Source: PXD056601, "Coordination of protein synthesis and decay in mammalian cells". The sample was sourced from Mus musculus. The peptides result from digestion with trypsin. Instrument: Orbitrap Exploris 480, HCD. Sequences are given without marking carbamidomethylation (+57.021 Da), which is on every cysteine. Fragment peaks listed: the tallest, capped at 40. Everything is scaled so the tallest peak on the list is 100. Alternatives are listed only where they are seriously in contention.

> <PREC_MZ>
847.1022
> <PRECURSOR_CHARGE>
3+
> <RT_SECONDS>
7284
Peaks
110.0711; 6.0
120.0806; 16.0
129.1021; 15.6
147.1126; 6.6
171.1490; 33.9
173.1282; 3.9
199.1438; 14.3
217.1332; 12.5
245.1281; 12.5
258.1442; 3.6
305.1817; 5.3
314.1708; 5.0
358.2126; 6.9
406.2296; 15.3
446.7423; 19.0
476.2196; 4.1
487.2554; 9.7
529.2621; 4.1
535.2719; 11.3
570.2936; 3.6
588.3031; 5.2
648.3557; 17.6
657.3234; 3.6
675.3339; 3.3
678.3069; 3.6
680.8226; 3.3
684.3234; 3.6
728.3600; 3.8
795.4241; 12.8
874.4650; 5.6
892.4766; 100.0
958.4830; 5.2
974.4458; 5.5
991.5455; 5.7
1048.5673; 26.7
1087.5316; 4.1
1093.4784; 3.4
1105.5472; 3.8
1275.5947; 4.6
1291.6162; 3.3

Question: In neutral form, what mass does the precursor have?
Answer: 2538.285 Da = 3 × (m/z − 1.00728).

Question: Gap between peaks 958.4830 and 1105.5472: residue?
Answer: The gap comes to 147.0642. The residue that fits is phenylalanine (F), residue mass 147.0684.

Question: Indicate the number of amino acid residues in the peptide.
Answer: Number of residues: 24.

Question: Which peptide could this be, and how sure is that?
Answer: VVDNTTAKEFADSLGVPFLETSAK
Probability correct: 0.99

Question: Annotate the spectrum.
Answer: 120.0806 = imm(F); 129.1021 = y1-H2O; 147.1126 = y1; 171.1490 = a2; 199.1438 = b2; 217.1332 = internal PF-CO; 245.1281 = internal PF; 258.1442 = internal KE; 305.1817 = y3; 314.1708 = b3; 358.2126 = internal PFL; 406.2296 = y4; 446.7423 = y8++; 487.2554 = internal PFLE; 529.2621 = b5; 535.2719 = y5; 588.3031 = internal PFLET; 648.3557 = y6; 675.3339 = internal PFLETS; 680.8226 = b13-H2O++; 684.3234 = b7-NH3; 795.4241 = y7; 874.4650 = y8-H2O; 892.4766 = y8; 958.4830 = b9; 991.5455 = y9; 1048.5673 = y10; 1087.5316 = b10-H2O; 1105.5472 = b10; 1291.6162 = b12

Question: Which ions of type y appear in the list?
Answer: y1, y3, y4, y5, y6, y7, y8, y9 and y10.